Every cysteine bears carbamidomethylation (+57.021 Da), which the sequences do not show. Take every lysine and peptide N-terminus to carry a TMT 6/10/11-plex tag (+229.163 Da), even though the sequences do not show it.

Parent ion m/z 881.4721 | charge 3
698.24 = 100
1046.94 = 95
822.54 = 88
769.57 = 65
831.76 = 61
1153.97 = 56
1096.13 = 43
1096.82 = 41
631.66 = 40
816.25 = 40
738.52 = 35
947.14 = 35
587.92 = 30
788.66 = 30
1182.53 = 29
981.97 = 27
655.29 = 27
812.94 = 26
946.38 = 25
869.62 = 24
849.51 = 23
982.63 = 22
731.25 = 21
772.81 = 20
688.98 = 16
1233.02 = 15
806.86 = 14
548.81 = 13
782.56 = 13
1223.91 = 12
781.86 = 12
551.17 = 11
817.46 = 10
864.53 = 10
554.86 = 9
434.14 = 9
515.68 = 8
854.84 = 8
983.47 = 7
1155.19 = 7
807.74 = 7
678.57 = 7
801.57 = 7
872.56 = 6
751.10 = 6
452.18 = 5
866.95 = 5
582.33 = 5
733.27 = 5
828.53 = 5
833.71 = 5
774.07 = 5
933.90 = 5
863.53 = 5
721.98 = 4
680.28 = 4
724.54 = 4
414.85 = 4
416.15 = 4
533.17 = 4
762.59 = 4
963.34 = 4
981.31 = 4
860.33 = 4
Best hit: LAGKPTHVNVSVVMAEVDGTC [confident, 99%]
PTMs: only the fixed ones | Theoretical neutral mass: 2641.3973 Da | Precursor mass error: -1.1 ppm | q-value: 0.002 | From protein: Isoform 1 of Immunoglobulin heavy constant alpha 1 (IGHA1, P01876-1) | Protein positions: 332-352 | Precursor neutral mass: 2641.394 Da | Order taken from the database: L1-K4, P5-N9
Fragment ions:
| m/z | ion |
|---|---|
| 414.85 | b4²⁺ |
| 434.14 | y4-H2O |
| 452.18 | y4 |
| 533.17 | y5-H2O |
| 551.17 | y5 |
| 554.86 | b12³⁺ |
| 587.92 | b13³⁺ |
| 631.66 | b14³⁺ or b8²⁺ |
| 655.29 | b15³⁺ |
| 680.28 | y6 |
| 688.98 | b9²⁺ |
| 698.24 | b16³⁺ |
| 733.27 | y7-H2O |
| 738.52 | b10²⁺ |
| 751.10 | y7 |
| 769.57 | b18³⁺ |
| 781.86 | b11²⁺ |
| 788.66 | b19³⁺ |
| 822.54 | b12-H2O²⁺ or b20³⁺ |
| 828.53 | b4 |
| 831.76 | b12²⁺ |
| 946.38 | b14²⁺ |
| 963.34 | y9-H2O |
| 981.31 | y9 |
| 981.97 | b15²⁺ |
| 1046.94 | b16²⁺ |
| 1096.13 | b17²⁺ |
| 1153.97 | b18²⁺ |
| 1182.53 | b19²⁺ |
| 1223.91 | b20-H2O²⁺ |
| 1233.02 | b20²⁺ |

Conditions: The biological material was derived from Homo sapiens. Recorded for this sample: material: bronchoalveolar lavage fluid supernatant; mixed groups: active TB pretreatment and end of treatment in one TMT set; extract: albumin and IgG depleted, C18 StageTip fractionated peptides; fraction: fraction 7. Proteolysis: trypsin. Tandem mass spectra were obtained on Orbitrap Fusion Lumos by means of CID fragmentation. Expect fragment mass errors of up to 0.5 m/z.